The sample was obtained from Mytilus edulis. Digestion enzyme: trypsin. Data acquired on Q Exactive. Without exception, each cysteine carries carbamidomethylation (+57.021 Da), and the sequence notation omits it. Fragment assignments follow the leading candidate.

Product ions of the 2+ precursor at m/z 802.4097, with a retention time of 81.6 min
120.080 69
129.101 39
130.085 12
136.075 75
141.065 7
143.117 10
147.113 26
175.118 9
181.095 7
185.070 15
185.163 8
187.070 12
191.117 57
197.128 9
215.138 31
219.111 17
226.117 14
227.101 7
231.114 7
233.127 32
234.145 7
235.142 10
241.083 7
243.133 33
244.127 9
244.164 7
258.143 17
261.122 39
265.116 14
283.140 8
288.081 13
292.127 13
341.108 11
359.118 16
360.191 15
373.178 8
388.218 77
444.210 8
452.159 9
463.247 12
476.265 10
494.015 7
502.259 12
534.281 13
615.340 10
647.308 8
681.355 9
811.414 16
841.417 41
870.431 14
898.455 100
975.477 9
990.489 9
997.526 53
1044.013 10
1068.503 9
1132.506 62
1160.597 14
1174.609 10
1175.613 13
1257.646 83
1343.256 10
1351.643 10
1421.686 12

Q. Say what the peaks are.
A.
- 147.113: y_1 +K
- 234.145: y_2 +S
- 388.218: y_4 +PG
- 502.259: y_5 +N
- 615.340: y_6 +L
- 898.455: y_9 +GPE
- 997.526: y_10 +V
- 1160.597: y_11 +Y
- 1257.646: y_12 +P
- 219.111: b_2 +AF
- 129.101: y_1-18
- 130.085: y_1-17
- 191.117: a_2
- 215.138: internal-EL-28
- 226.117: internal-QP
- 227.101: internal-PE
- 233.127: internal-PY-28
- 243.133: internal-EL
- 261.122: internal-PY
- 360.191: internal-PYV
- 120.080: imm F
- 136.075: imm Y

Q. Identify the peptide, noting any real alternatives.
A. AFQPYVGPELNPGSK
P(correct): 99%

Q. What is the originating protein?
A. Choline dehydrogenase (MEDL_67507, A0A8S3VEU1), residues 951 to 965.

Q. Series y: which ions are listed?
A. y1, y2, y4, y5, y6, y9, y10, y11 and y12.

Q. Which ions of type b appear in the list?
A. b2.

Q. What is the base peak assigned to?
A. Ion: y_9. m/z: 898.455. Corresponds to the last 9 residues (GPELNPGSK), charge 1+.